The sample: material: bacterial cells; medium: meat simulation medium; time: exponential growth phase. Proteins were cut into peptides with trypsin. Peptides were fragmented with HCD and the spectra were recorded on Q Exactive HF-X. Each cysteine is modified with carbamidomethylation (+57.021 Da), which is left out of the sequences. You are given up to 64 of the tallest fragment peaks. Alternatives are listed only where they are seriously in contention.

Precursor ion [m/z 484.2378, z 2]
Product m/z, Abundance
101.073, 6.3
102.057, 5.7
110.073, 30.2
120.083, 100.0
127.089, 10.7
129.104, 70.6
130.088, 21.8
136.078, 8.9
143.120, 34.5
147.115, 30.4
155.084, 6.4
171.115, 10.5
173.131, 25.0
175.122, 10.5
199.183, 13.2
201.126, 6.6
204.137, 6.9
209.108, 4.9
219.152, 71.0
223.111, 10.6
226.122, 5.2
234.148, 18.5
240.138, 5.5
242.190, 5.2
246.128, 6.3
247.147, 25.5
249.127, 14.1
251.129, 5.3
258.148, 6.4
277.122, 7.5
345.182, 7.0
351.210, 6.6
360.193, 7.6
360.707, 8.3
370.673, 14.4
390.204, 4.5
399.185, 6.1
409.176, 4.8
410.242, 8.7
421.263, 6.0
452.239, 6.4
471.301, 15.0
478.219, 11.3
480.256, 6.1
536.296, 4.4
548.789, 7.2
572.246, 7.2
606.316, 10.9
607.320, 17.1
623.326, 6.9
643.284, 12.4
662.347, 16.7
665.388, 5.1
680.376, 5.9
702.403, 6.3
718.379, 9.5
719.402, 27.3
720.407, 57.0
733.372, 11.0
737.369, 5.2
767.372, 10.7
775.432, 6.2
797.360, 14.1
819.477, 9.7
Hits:
- GIGPAYM[Oxidation]DK [0.99]
Mods: oxidation on M7
Formula: C42H66N10O14S
Theoretical neutral mass: 966.4481 Da
Mass error: +13.4 ppm
Backbone bonds with an ion: 5 of 8
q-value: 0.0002
Order not shown by the fragments: G1-I2, Y6-D8
Fragment matches: 147.115 [y1]; 572.246 [y4]; 643.284 [y5]; 370.673 [y6++]; 797.360 [y7]; 399.185 [y7++]; 171.115 [b2]; 129.104 [y1-H2O]; 130.088 [y1-NH3]; 345.182 [y3-CH4SO]; 143.120 [a2]; 452.239 [parent-CH4SO++]; 136.078 [immonium Y]